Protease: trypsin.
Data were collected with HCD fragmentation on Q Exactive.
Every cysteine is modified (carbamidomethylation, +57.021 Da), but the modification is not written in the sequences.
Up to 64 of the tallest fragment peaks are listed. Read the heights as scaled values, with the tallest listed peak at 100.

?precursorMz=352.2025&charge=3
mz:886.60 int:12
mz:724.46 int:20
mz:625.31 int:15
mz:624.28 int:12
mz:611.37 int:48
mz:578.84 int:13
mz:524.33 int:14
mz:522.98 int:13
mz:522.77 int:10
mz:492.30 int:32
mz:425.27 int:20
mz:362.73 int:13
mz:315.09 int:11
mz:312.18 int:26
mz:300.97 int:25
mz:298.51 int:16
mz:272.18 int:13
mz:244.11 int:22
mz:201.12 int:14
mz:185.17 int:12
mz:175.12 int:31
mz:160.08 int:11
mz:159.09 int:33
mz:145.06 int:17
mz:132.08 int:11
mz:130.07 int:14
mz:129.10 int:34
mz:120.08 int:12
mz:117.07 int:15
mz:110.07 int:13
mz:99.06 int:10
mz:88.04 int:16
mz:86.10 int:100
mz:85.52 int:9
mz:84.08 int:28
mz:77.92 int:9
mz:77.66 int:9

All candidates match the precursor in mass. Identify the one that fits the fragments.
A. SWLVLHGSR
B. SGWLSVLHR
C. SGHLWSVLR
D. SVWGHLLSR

Answer: B
b and y ions that find a matching peak: 1 for A, 7 for B, 2 for C and 1 for D.

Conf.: near certain
Fragment annotation:
imm(L/I): 86.10
imm(H): 110.07
a2: 117.07
b2: 145.06
imm(W): 159.09
y1: 175.12
int LS: 201.12
int GW: 244.11
y2: 312.18
y6^2+: 362.73
y4: 524.33
y5: 611.37
y6: 724.46